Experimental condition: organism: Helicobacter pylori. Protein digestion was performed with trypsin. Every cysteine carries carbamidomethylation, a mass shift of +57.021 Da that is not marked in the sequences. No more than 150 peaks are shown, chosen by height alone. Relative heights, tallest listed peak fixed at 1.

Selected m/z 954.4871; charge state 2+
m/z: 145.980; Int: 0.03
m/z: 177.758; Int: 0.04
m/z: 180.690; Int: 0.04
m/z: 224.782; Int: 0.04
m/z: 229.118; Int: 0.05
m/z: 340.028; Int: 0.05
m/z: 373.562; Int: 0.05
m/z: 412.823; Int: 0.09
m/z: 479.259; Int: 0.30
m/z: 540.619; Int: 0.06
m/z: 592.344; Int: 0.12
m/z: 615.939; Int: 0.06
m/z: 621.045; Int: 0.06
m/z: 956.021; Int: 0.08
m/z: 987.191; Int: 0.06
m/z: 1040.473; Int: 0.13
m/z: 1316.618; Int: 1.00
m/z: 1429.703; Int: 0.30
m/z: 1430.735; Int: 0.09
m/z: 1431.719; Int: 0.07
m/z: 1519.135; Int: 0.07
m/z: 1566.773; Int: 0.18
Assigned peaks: 1040.473 (y8) | 1316.618 (y10 +YL) | 1429.703 (y11 +L) | 1566.773 (y12 +H) | 229.118 (b2 +DL) | 479.259 (b4 +LH) | 592.344 (b5 +L)
Interpretation: DLLHLYLQEFEANFR (90%)
Formula: C89H130N22O25
Error: +1.0 ppm
Explained intensity: 70%
Bond coverage: 5 of 14
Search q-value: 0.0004
Precursor neutral mass: 1906.960 Da
Order taken from the database: D1-L2, Y6-L7, Q8-R15